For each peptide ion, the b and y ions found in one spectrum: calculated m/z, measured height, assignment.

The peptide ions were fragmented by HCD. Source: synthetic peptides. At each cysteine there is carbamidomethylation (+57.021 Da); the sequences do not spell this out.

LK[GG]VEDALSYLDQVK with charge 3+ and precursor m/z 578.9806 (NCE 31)
- m_z=147.113; intensity=5; ion=y1
- m_z=246.181; intensity=5; ion=y2
- m_z=301.679; intensity=2; ion=y5²⁺
- m_z=350.187; intensity=3; ion=b5²⁺
- m_z=356.229; intensity=8; ion=b2
- m_z=374.240; intensity=6; ion=y3
- m_z=383.211; intensity=8; ion=y6²⁺
- m_z=385.706; intensity=7; ion=b6²⁺
- m_z=426.727; intensity=4; ion=y7²⁺
- m_z=442.248; intensity=2; ion=b7²⁺
- m_z=455.298; intensity=3; ion=b3
- m_z=483.269; intensity=1; ion=y8²⁺
- m_z=485.764; intensity=8; ion=b8²⁺
- m_z=489.267; intensity=35; ion=y4
- m_z=584.340; intensity=4; ion=b4
- m_z=602.351; intensity=70; ion=y5
- m_z=681.351; intensity=4; ion=b11²⁺
- m_z=699.367; intensity=14; ion=b5
- m_z=765.414; intensity=50; ion=y6
- m_z=770.404; intensity=96; ion=b6
- m_z=852.446; intensity=100; ion=y7
- m_z=883.488; intensity=18; ion=b7
- m_z=965.530; intensity=5; ion=y8
- m_z=970.520; intensity=10; ion=b8
- m_z=1133.584; intensity=4; ion=b9

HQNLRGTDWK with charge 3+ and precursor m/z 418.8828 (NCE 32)
- m_z=147.113; intensity=22; ion=y1
- m_z=266.125; intensity=14; ion=b2
- m_z=325.180; intensity=5; ion=b5²⁺
- m_z=333.192; intensity=43; ion=y2
- m_z=380.168; intensity=4; ion=b3
- m_z=404.215; intensity=4; ion=b7²⁺
- m_z=448.219; intensity=1; ion=y3
- m_z=461.728; intensity=100; ion=b8²⁺
- m_z=493.252; intensity=3; ion=b4
- m_z=495.262; intensity=3; ion=y8²⁺
- m_z=554.768; intensity=3; ion=b9²⁺
- m_z=606.288; intensity=3; ion=y5
- m_z=922.449; intensity=5; ion=b8

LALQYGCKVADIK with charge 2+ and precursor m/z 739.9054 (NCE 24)
- m_z=147.113; intensity=21; ion=y1
- m_z=260.197; intensity=97; ion=y2
- m_z=298.213; intensity=10; ion=b3
- m_z=375.224; intensity=8; ion=y3
- m_z=426.271; intensity=11; ion=b4
- m_z=446.261; intensity=11; ion=y4
- m_z=545.329; intensity=5; ion=y5
- m_z=589.334; intensity=9; ion=b5
- m_z=591.303; intensity=22; ion=y10²⁺
- m_z=610.311; intensity=11; ion=b11²⁺
- m_z=647.845; intensity=60; ion=y11²⁺
- m_z=683.363; intensity=13; ion=y12²⁺
- m_z=833.455; intensity=3; ion=y7
- m_z=890.476; intensity=37; ion=y8
- m_z=1033.550; intensity=12; ion=b9
- m_z=1053.540; intensity=45; ion=y9
- m_z=1104.587; intensity=6; ion=b10
- m_z=1181.598; intensity=13; ion=y10
- m_z=1219.614; intensity=100; ion=b11
- m_z=1294.682; intensity=4; ion=y11
- m_z=1332.698; intensity=17; ion=b12